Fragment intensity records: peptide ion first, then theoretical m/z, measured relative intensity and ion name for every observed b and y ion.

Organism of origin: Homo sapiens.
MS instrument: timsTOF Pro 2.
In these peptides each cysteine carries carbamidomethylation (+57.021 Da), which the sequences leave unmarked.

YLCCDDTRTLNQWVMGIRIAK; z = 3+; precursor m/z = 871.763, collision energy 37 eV
> 437.1853 40 <b3+>
> 537.3181 62 <y9++>
> 657.4406 46 <y6+>
> 658.3688 74 <y11++>
> 770.8296 71 <b12++>
> 788.4811 29 <y7+>
> 863.8693 48 <b13++>
> 887.5495 48 <y8+>
> 894.0091 38 <y15++>
> 913.4034 100 <b14++>
> 951.5225 37 <y16++>
> 1009.0360 50 <y17++>
> 1073.6288 43 <y9+>
> 1089.0514 53 <y18++>
> 1169.0667 47 <y19++>
> 1198.5691 37 <b19++>
> 1298.5504 18 <b10+>

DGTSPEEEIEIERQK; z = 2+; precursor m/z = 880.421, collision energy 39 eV
> 274.1034 77 <b3+>
> 673.3992 55 <y5+>
> 716.2733 55 <b7+>
> 845.3159 53 <b8+>
> 915.5258 100 <y7+>
> 958.4000 59 <b9+>
> 1044.5684 41 <y8+>
> 1399.7063 50 <y11+>
> 1486.7384 58 <y12+>

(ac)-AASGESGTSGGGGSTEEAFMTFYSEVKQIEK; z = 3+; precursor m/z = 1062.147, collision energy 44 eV
> 272.1241 59 <b3+>
> 329.1456 82 <b4+>
> 458.1881 100 <b5+>
> 545.2202 74 <b6+>
> 703.2893 59 <b8+>
> 904.3643 15 <b11+>
> 960.5360 46 <y8+>
> 1084.0168 61 <y18++>
> 1123.5994 34 <y9+>
> 1141.0383 54 <y20++>
> 1169.5491 86 <y21++>
> 1198.0597 82 <y22++>
> 1241.5758 73 <y23++>
> 1292.0996 72 <y24++>
> 1320.6104 50 <y25++>
> 1364.1263 50 <y26++>
> 1428.6477 49 <y27++>
> 1457.1583 73 <y28++>

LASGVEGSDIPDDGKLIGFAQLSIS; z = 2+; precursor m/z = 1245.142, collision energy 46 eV
> 419.2500 95 <y4+>
> 547.3086 100 <y5+>
> 557.2930 45 <b6+>
> 618.3457 74 <y6+>
> 816.3734 58 <b9+>
> 822.4356 65 <y8+>
> 929.4575 92 <b10+>
> 935.5197 50 <y9+>
> 1256.5641 11 <b13+>
> 1560.8268 38 <y15+>
> 1667.8486 75 <b17+>

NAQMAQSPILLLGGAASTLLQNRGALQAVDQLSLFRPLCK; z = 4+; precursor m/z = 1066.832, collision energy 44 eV
> 314.1459 50 <b3+>
> 445.1864 81 <b4+>
> 516.2235 74 <b5+>
> 517.2803 100 <y4+>
> 644.2820 47 <b6+>
> 731.3141 35 <b7+>
> 933.5339 46 <y7+>
> 1020.5659 71 <y8+>
> 1054.5350 53 <b10+>
> 1167.6190 29 <b11+>
> 1280.7031 48 <b12+>
> 1492.8086 96 <y28++>

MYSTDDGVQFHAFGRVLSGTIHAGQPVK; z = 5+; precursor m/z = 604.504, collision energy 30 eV
> 246.1812 47 <y2+>
> 295.1111 51 <b2+>
> 343.2340 59 <y3+>
> 368.7086 73 <y7++>
> 382.1431 48 <b3+>
> 528.3140 35 <y5+>
> 599.3511 58 <y6+>
> 713.2447 45 <b6+>
> 731.9281 38 <y14++>
> 736.4100 43 <y7+>
> 760.4388 71 <y15++>
> 770.2662 27 <b7+>
> 833.9730 65 <y16++>
> 869.4916 97 <y17++>
> 938.0211 84 <y18++>
> 1007.5632 32 <y10+>
> 1011.5552 100 <y19++>
> 1075.5845 12 <y20++>
> 1207.6793 36 <y12+>
> 1268.6564 48 <y24++>